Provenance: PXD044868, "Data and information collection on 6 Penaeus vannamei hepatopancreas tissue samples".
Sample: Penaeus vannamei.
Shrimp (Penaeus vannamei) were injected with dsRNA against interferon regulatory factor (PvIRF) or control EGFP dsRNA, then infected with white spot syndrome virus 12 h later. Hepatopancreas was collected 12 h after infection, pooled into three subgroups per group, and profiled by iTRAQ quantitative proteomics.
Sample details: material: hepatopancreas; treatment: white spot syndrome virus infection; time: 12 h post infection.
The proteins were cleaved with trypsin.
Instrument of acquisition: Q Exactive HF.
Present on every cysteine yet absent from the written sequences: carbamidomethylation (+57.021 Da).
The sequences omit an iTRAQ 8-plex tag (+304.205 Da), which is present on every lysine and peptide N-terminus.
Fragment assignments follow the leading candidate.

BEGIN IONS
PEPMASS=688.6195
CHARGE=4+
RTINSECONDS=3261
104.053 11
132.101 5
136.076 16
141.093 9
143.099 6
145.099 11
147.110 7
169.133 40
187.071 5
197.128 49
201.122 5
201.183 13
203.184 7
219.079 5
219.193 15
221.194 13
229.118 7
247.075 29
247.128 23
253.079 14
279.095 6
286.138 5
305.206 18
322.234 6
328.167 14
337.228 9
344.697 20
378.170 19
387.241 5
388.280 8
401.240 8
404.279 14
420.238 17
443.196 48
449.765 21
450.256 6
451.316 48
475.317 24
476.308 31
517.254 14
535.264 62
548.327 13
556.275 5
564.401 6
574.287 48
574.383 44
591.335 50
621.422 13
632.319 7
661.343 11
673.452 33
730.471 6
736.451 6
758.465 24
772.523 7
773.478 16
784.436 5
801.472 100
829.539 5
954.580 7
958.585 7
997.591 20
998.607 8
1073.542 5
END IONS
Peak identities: 451.316 is y1 +K; 564.401 is y2 +I; 621.422 is y3 +G; 736.451 is y4 +D; 404.279 is b1 +V; 475.317 is b2 +A; 574.383 is b3 +V; 673.452 is b4 +V; 772.523 is b5 +V; 829.539 is b6 +G; 958.585 is b7 +E; 136.076 is Imm-Y
Top hit: VAVVVGEYDFVEDTSTDGIK
Reliability: secure
Lower-ranked matches: none
Modified residues: only the fixed ones; Calculated mass: 2750.4476 Da; Error: +0.5 ppm; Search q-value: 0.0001; Protein: Aminopeptidase (C7M84_007121, A0A3R7P3F9); Position in protein: 202-221; Taxon: Penaeus vannamei; Precursor neutral mass: 2750.449 Da; Order not fixed by the main ion series: Y8-T16